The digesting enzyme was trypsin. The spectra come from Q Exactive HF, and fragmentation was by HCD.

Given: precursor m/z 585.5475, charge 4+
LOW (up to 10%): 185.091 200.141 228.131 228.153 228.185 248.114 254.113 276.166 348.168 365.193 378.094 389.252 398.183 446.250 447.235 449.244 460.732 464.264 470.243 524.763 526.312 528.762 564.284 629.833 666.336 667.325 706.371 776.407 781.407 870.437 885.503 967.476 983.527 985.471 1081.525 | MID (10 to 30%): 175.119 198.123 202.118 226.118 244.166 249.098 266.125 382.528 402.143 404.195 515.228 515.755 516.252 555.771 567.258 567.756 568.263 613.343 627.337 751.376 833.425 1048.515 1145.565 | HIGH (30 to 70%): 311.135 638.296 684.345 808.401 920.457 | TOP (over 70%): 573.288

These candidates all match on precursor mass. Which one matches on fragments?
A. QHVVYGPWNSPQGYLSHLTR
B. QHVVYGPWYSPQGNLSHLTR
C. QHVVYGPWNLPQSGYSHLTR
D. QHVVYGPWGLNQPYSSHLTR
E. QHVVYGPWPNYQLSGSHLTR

Answer: C, QHVVYGPWNLPQSGYSHLTR. A count of matched b and y ions gives 14 for A, 13 for B, 22 for C, 12 for D and 12 for E.

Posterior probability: 0.99
Peak assignments:
mz,ion
175.12,y1
198.12,internal PQ-CO
226.12,internal PQ
248.11,b2-H2O
249.10,b2-NH3
266.13,b2
276.17,y2
348.17,b3-NH3
365.19,b3
382.53,y10+++
389.25,y3
398.18,internal PWN
446.25,b4-H2O
447.24,b4-NH3
460.73,y8++
464.26,b4
515.76,y9-H2O++
516.25,y9-NH3++
524.76,y9++
526.31,y4
564.28,y10-H2O++
573.29,y10++
613.34,y5
629.83,y11++
666.34,b6-H2O
667.33,b6-NH3
684.35,b6
776.41,y6
781.41,b7
833.43,y7
920.46,y8
967.48,b8
1048.52,y9
1081.53,b9
1145.57,y10